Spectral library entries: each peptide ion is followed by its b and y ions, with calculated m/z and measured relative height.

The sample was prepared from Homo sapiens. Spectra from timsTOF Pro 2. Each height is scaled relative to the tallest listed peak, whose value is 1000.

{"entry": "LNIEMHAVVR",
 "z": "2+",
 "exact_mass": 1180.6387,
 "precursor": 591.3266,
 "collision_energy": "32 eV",
 "productMz": [228.134,274.187,444.293,581.352,738.360,954.519,1007.534],
 "ab": [944,194,1000,694,167,861,139],
 "ion": ["b2","y2","y4","y5","b6","y8","b9"]}

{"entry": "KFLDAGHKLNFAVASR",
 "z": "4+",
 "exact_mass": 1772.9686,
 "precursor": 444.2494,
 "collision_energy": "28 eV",
 "productMz": [262.151,333.188,432.257,503.294,503.296,504.282,505.793,575.319,635.854,650.362,769.399],
 "ab": [96,768,1000,288,432,328,696,200,424,88,96],
 "ion": ["y2","y3","y4","y5","y9 2+","b4","b9 2+","b5","y12 2+","y6","b7"]}

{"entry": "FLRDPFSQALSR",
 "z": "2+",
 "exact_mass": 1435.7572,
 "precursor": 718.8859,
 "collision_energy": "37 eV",
 "productMz": [262.151,417.261,446.272,532.288,574.331,629.341,661.363,776.409,905.484,991.500,1020.511,1175.621,1176.612],
 "ab": [651,186,341,1000,163,78,101,225,302,109,171,380,78],
 "ion": ["y2","b3","y4","b4","y5","b5","y6","b6","y8","b8","y9","b10","y10"]}

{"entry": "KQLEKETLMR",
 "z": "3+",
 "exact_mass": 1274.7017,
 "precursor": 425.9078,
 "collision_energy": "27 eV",
 "productMz": [306.159,314.195,389.218,419.243,429.240,499.287,510.281,520.291,627.382,649.334,777.429,906.471,1019.555],
 "ab": [710,324,76,752,76,166,90,1000,83,372,166,317,172],
 "ion": ["y2","b5 2+","y6 2+","y3","b7 2+","b4","y8 2+","y4","b5","y5","y6","y7","y8"]}

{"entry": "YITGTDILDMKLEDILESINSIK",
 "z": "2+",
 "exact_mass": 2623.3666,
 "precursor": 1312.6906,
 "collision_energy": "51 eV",
 "productMz": [461.272,574.356,651.298,661.388,877.467,1131.626],
 "ab": [717,667,200,867,1000,383],
 "ion": ["y4","y5","b6","y6","b8","y10"]}

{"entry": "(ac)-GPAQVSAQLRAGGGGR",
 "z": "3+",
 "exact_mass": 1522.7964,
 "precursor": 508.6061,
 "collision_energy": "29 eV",
 "productMz": [232.140,396.188,436.246,474.242,561.307,582.288,628.845],
 "ab": [410,1000,260,100,490,100,550],
 "ion": ["y2","b4","y9 2+","y6","b11 2+","b6","y13 2+"]}

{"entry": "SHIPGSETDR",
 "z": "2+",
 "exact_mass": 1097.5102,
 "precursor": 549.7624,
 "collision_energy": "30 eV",
 "productMz": [391.194,492.257,520.236,579.289,708.331],
 "ab": [122,646,768,1000,305],
 "ion": ["y3","b5","y4","b6","b7"]}